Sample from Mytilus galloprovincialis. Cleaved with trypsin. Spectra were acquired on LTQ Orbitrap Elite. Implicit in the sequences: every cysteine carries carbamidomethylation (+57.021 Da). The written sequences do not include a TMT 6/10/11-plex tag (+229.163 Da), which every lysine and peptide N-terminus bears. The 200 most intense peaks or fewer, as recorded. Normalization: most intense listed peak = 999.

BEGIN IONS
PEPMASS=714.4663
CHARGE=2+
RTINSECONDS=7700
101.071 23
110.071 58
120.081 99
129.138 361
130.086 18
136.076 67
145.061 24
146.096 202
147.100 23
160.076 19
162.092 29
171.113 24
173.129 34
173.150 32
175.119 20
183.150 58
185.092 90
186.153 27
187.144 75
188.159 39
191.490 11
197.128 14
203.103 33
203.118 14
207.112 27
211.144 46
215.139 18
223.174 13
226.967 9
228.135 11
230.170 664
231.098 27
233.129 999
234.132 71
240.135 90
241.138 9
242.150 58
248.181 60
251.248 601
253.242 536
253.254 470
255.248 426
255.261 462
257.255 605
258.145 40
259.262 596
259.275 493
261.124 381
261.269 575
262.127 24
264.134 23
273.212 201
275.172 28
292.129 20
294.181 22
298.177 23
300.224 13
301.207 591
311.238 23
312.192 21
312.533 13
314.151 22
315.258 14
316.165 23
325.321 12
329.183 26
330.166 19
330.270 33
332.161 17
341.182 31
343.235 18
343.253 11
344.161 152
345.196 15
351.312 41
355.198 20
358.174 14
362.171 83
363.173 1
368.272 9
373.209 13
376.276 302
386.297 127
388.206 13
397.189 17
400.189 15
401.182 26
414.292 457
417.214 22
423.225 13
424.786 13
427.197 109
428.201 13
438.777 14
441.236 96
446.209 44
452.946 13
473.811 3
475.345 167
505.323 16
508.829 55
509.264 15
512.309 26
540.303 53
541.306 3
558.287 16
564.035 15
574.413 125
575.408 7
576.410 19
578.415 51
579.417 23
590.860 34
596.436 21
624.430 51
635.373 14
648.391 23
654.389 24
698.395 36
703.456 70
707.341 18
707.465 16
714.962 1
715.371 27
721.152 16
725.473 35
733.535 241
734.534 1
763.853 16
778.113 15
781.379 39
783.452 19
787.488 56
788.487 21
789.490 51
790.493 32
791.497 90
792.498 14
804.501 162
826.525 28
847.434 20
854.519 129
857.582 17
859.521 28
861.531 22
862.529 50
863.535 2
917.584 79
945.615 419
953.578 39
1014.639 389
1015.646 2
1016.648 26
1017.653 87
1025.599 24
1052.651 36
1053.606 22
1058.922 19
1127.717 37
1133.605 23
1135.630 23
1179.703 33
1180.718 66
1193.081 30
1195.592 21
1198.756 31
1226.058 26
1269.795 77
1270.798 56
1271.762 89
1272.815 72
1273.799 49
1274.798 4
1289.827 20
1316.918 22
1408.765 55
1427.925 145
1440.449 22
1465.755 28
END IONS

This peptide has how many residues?
9 residues in total.

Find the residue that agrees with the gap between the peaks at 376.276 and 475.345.
The difference is 99.069, which corresponds to valine (V), residue mass 99.068.

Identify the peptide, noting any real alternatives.
ALPLTEVVK
Match confidence: 99%

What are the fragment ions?
- 376.28: y1
- 475.35: y2
- 574.41: y3
- 703.46: y4
- 804.50: y5
- 917.58: y6
- 1014.64: y7
- 1127.72: y8
- 301.21: b1
- 414.29: b2
- 624.43: b4
- 725.47: b5
- 854.52: b6
- 953.58: b7
- 1052.65: b8
- 707.47: b5-H2O
- 273.21: a1
- 386.30: a2
- 596.44: a4
- 826.53: a6
- 1427.93: precursor
- 294.18: PLT-H2O internal
- 312.19: PLT internal
- 330.17: TEV internal
- 441.24: PLTE internal
- 540.30: PLTEV internal
- 230.17: tag ion
- 129.14: reporter ion
- 541.31: PLTEV internal 13C
- 1015.65: y7 13C

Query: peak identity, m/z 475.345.
The peak at m/z 475.345 is the ion y2, which here means the last 2 residues (VK), charge 1+.

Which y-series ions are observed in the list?
y1, y2, y3, y4, y5, y6, y7 and y8.

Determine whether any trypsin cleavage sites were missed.
No missed sites.

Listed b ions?
b1, b2, b4, b5, b6, b7 and b8.